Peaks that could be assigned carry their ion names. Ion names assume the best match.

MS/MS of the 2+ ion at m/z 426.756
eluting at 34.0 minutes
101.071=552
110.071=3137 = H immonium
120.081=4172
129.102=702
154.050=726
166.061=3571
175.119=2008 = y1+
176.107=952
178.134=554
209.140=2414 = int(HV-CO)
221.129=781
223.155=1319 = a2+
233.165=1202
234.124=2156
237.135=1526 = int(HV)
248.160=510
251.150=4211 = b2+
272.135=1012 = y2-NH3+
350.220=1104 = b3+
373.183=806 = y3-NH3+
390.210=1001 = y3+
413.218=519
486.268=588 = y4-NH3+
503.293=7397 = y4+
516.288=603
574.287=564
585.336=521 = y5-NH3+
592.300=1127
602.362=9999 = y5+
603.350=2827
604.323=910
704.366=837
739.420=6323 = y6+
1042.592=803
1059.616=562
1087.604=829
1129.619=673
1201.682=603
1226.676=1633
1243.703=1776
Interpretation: IHVLTNR (prob. 99%)
Elemental formula: C37H65N13O10
Share of listed intensity explained: 59%
Residues whose order the peaks leave open: T5-N6

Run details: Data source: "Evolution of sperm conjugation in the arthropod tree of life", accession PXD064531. Sample details: organism: Cuerna striata; material: spermatostyles (pooled from several males); extract: SDS-PAGE gel slice, in-gel tryptic digest; fraction: gel slice 2. Protease used: trypsin. Spectrometer: Orbitrap Fusion Lumos.